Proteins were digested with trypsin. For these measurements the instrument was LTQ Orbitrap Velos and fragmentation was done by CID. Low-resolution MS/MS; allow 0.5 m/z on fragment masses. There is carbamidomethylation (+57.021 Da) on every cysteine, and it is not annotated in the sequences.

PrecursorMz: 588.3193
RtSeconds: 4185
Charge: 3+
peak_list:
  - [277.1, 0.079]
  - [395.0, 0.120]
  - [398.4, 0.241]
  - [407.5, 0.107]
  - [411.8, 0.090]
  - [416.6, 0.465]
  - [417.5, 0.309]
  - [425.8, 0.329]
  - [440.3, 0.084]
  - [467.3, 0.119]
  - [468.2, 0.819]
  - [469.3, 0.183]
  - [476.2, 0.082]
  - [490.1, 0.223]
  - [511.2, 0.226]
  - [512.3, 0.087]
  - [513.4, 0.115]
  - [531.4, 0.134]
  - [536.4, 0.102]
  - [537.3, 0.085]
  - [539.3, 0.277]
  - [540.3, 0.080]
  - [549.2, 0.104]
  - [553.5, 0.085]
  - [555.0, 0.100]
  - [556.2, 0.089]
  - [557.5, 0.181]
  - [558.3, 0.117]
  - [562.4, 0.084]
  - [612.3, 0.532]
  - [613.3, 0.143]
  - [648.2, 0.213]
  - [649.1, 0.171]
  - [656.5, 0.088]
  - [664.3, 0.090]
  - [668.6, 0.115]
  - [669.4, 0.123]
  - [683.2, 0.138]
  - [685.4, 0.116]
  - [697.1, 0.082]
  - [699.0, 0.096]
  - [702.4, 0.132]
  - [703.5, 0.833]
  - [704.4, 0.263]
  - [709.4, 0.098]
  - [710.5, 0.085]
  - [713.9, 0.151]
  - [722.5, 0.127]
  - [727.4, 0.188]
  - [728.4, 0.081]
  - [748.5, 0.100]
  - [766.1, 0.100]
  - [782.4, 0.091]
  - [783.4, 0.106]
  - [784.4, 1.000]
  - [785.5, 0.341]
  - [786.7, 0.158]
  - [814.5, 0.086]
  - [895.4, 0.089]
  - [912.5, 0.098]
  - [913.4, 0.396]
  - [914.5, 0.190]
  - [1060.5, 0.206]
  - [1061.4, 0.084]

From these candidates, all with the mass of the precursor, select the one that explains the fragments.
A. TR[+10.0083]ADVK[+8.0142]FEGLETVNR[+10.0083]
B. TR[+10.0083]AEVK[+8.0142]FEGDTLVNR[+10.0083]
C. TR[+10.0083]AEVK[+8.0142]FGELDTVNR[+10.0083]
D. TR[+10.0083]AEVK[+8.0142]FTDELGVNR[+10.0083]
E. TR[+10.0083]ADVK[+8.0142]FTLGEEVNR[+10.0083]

The answer is B, TR[+10.0083]AEVK[+8.0142]FEGDTLVNR[+10.0083]. How many b and y ions does each candidate match? 6 for A, 14 for B, 10 for C, 11 for D and 8 for E.

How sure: 99%
What each peak is: 784.4 = y7, 703.5 = b6, 468.2 = b4, 612.3 = y5, 913.4 = y8, 785.5 = y7 M+1, 425.8 = b7^2+, 539.3 = a5, 704.4 = b6 M+1, 398.4 = y3, 511.2 = y4, 1060.5 = y9, 914.5 = y8 M+1, 727.4 = y6, 469.3 = b4 M+1, 613.3 = y5 M+1, 685.4 = b6-H2O, 549.2 = b5-H2O, 748.5 = y13^2+, 709.4 = y6-H2O, 512.3 = y4 M+1, 1061.4 = y9 M+1, 728.4 = y6 M+1